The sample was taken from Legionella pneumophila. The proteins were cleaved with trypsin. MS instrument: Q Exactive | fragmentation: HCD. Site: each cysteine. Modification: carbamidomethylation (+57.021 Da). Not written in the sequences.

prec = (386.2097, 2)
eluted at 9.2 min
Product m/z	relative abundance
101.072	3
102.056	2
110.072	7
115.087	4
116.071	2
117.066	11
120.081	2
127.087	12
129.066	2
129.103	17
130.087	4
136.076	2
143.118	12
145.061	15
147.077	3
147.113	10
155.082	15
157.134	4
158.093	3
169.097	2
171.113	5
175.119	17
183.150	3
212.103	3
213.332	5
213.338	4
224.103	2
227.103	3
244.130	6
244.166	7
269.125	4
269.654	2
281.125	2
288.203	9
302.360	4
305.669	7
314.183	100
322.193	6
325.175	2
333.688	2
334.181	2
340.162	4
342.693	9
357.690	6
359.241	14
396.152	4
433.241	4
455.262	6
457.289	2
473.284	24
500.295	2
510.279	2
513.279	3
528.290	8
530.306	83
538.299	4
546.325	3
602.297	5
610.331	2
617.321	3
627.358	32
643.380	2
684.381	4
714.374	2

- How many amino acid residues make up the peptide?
  It has 8 residues.

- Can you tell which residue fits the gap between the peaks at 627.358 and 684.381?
  Measured gap 57.023 versus residue mass 57.021: a match to glycine (G).

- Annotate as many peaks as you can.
  y1 +R at 175.119, y2 +I at 288.203, y3 +A at 359.241, y4 +N at 473.284, y5 +G at 530.306, y6 +P at 627.358, y6(2+) at 314.183, y7 +G at 684.381, y7(2+) at 342.693, b2 +SG at 145.061, y1-NH3 at 158.093, y5-NH3 at 513.279, y6-NH3 at 610.331, y6-NH3(2+) at 305.669, y7-NH3(2+) at 334.181, b3-H2O at 224.103, b4-H2O at 281.125, b5-NH3 at 396.152, a2 at 117.066, internal-GP-CO at 127.087, internal-GP at 155.082, internal-GPG at 212.103, internal-PGN at 269.125, internal-PGNA at 340.162

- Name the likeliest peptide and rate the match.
  SGPGNAIR (99%)